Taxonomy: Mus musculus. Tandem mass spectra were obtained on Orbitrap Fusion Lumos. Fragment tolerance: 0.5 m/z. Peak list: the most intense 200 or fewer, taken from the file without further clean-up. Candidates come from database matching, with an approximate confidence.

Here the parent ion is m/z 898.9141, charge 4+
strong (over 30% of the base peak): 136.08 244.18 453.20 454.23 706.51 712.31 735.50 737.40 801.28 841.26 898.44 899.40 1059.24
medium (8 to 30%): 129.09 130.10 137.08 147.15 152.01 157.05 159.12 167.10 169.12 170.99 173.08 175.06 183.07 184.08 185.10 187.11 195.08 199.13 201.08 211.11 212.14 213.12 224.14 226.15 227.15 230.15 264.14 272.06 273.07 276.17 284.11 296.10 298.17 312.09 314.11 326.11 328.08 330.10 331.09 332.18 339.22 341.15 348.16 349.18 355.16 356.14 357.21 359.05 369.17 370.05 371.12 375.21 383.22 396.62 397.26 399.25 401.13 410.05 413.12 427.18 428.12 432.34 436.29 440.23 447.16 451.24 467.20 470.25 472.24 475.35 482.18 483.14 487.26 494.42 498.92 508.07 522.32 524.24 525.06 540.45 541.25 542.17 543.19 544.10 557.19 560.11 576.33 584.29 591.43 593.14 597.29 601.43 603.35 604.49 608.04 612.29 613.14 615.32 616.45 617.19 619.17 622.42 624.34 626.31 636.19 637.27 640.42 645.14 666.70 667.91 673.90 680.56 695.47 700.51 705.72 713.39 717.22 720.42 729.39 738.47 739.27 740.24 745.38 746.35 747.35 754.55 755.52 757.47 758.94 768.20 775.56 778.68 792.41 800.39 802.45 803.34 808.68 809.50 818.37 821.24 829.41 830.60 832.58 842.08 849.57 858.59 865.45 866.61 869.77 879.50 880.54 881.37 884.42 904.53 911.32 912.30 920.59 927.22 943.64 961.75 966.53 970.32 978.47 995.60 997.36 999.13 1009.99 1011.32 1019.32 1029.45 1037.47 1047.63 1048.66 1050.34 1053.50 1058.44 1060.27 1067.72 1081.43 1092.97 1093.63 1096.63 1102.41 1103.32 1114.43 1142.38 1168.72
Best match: TPSPPEEPS[+79.9663]PLPS[+79.9663]PTAS[+79.9663]PNHTLAPASPAPVRPR
ID confidence: 0.50
Competing matches: TPS[+79.9663]PPEEPSPLPS[+79.9663]PTAS[+79.9663]PNHTLAPASPAPVRPR 0.15; TPS[+79.9663]PPEEPS[+79.9663]PLPSPTAS[+79.9663]PNHTLAPASPAPVRPR 0.15; T[+79.9663]PS[+79.9663]PPEEPSPLPSPTAS[+79.9663]PNHTLAPASPAPVRPR 0.05
The doubt is over which residue is modified.
Taxon: Mus musculus
Assignments, assuming the first: y1 at 175.06, b2 at 199.13, y2 at 272.06, b4 at 383.22, y5 at 624.34, y6 at 695.47, y20+++ at 706.51, y14++ at 735.50, y7 at 792.41, y16++ at 841.26, y8 at 879.50, y10 at 1047.63, y20++ at 1059.24